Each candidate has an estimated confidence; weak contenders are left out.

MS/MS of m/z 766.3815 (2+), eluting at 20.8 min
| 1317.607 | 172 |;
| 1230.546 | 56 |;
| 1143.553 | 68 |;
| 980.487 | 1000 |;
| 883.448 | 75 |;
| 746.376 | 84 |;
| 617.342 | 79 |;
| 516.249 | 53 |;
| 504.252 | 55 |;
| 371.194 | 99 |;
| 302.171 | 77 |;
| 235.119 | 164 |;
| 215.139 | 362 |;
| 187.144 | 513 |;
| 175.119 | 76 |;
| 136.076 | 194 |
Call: TLSSYPHELSGGQR
Certainty: 99%
Modified residues: none
Theoretical neutral mass: 1530.7427 Da
Precursor mass error: +3.8 ppm
Matched intensity: 97%
Backbone bonds with an ion: 9 of 13
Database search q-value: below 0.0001
Protein match: ABC transporter (MLI01_02760, A0A4Y4B0V5)
Position in protein: 500-513
Observed mass: 1530.748 Da
Residues whose order the peaks leave open: T1-L2, S10-Q13
Identified fragments:
immonium Y	136.076
y1	175.119
a2	187.144
b2	215.139
PH internal	235.119
b3	302.171
b4-18	371.194
y5	504.252
y6	617.342
y7	746.376
y8	883.448
y9	980.487
y10	1143.553
y12	1317.607

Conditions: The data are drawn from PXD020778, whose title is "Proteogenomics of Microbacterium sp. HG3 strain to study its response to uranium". Sample from Microbacterium sp. Sample conditions: strain: HG3. The protein sample was treated with trypsin for digestion. Tandem mass spectra were obtained on Q Exactive HF.